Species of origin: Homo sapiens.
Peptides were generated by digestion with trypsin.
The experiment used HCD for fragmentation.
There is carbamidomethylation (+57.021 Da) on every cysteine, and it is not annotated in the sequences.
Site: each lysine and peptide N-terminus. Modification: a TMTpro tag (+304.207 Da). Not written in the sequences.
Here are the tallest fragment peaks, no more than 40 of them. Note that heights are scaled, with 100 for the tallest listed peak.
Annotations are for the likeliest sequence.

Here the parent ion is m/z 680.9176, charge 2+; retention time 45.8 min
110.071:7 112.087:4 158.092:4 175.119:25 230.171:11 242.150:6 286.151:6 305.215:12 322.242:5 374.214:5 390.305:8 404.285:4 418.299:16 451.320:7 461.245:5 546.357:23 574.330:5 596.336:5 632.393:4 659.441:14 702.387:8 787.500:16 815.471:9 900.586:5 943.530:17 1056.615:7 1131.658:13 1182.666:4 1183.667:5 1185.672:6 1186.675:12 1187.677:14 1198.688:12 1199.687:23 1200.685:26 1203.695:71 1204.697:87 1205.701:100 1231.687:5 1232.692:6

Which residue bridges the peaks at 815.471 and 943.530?
That is a gap of 128.059, so it matches glutamine (Q) (residue mass 128.059).

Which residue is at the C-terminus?
R (arginine).

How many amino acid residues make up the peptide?
Its length is 9 residues.

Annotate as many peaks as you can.
175.119 is y1 +R | 374.214 is y3 +AQ | 461.245 is y4 +S | 574.330 is y5 +L | 702.387 is y6 +Q | 815.471 is y7 +I | 943.530 is y8 +Q | 418.299 is b1 +L | 546.357 is b2 +Q | 659.441 is b3 +I | 787.500 is b4 +Q | 900.586 is b5 +L | 158.092 is y1-NH3 | 286.151 is y2-NH3 | 390.305 is a1 | 112.087 is imm R-NH3 | 305.215 is tag ion

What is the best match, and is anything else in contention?
LQIQLSAQR
Confidence in the match: 99%
Other candidates: -

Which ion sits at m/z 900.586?
m/z 900.586: b5, the first 5 residues (LQIQL), charge 1+.

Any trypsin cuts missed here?
Zero.